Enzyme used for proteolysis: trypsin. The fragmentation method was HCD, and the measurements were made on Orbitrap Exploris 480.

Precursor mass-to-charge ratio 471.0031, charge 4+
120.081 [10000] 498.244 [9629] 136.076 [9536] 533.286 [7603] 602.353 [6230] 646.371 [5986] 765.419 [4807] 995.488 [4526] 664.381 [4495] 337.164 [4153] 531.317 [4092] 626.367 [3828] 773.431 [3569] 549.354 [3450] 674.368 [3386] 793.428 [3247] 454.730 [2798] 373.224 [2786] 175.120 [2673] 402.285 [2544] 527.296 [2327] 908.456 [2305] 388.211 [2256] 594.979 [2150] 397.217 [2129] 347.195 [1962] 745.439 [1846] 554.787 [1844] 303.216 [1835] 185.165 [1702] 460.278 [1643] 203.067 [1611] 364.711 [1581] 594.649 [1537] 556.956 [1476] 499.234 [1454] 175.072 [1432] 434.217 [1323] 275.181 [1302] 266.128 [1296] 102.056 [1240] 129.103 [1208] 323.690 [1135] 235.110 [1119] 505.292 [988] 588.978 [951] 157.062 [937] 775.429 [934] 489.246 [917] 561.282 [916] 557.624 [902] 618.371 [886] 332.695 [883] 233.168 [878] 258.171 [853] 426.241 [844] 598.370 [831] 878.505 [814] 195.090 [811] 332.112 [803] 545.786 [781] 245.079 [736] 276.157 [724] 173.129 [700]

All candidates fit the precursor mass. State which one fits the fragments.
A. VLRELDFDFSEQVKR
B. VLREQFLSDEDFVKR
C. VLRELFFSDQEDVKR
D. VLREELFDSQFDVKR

Answer: B
The counts of b and y ions that match are 5 for A, 18 for B, 5 for C and 7 for D.

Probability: 99%
Fragment matches: 102.056 is imm(E), 120.081 is imm(F), 175.072 is int. SD-CO, 175.120 is y1, 185.165 is a2, 203.067 is int. SD, 245.079 is int. DE, 275.181 is y4^2, 303.216 is y2, 323.690 is y5-H2O^2, 332.112 is int. SDE, 332.695 is y5^2, 388.211 is y6-H2O^2, 397.217 is y6^2, 402.285 is y3, 454.730 is y7^2, 489.246 is y8-H2O^2, 498.244 is y8^2, 527.296 is int. LREQ, 545.786 is y9-H2O^2, 549.354 is y4, 554.787 is y9^2, 556.956 is y13^3, 561.282 is int. REQF, 594.649 is y14^3, 594.979 is y14^3+i, 598.370 is a5, 626.367 is b5, 646.371 is y5-H2O, 664.381 is y5, 745.439 is a6, 773.431 is b6, 793.428 is y6, 908.456 is y7, 995.488 is y8
Looks chimeric with: GHAAPVLYAALAEK (3+), giving 195.090 is b2, 266.128 is b3, 276.157 is y2, 337.164 is b4, 347.195 is y3, 434.217 is b5, 460.278 is y4, 531.317 is y5, 533.286 is b6, 602.353 is y6, 765.419 is y7, 878.505 is y8